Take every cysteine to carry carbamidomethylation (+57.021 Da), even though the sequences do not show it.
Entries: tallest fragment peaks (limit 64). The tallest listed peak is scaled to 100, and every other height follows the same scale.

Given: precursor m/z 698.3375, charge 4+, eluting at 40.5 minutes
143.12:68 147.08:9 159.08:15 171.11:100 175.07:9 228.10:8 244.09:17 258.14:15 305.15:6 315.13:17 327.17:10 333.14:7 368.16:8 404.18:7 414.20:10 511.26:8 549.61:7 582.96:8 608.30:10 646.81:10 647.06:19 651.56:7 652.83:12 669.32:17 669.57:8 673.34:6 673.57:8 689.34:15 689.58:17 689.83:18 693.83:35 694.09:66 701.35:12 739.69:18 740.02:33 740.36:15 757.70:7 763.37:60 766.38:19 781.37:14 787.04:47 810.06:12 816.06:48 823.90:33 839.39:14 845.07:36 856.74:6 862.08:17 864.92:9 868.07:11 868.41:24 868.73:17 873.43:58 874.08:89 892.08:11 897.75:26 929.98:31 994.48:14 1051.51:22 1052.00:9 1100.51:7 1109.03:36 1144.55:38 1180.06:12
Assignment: VASSSAADNEIVDWKANNSNEKAQNK (99%)
Chemical formula: C115H184N36O45; Bonds covered: 14 of 25; Taxon: Schizosaccharomyces pombe
Peak labels:
673.34,y12^2+
766.38,y13^2+
511.26,y13^3+
823.90,y14^2+
549.61,y14^3+
873.43,y15^2+
929.98,y16^2+
994.48,y17^2+
1051.51,y18^2+
701.35,y18^3+
1109.03,y19^2+
739.69,y19^3+
763.37,y20^3+
1180.06,y21^2+
787.04,y21^3+
816.06,y22^3+
845.07,y23^3+
874.08,y24^3+
897.75,y25^3+
673.57,y25^4+
171.11,b2
258.14,b3
1144.55,b12
864.92,y15-NH3^2+
1100.51,y19-NH3^2+
327.17,b4-H2O
414.20,b5-H2O
143.12,a2
693.83,p-H2O^4+
694.09,p-NH3^4+
147.08,internal-SS-CO
159.08,internal-AS
175.07,internal-SS
244.09,internal-NE
333.14,internal-ASSS

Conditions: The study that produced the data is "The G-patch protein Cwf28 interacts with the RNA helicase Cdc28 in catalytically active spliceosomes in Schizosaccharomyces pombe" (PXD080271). Material from Schizosaccharomyces pombe was analysed. Sample conditions: strain: h- cwf28-TAP::KanMX4; genotype: Cwf28 C-terminally TAP-tagged; material: tandem affinity purification eluate from cells; treatment: bait: Cwf28-TAP; medium: YE + 5S, 32 °C; extract: tandem affinity purification, tryptic digest. Digestion was done with trypsin. Fragmentation was carried out by HCD, with LTQ Orbitrap Elite as the instrument.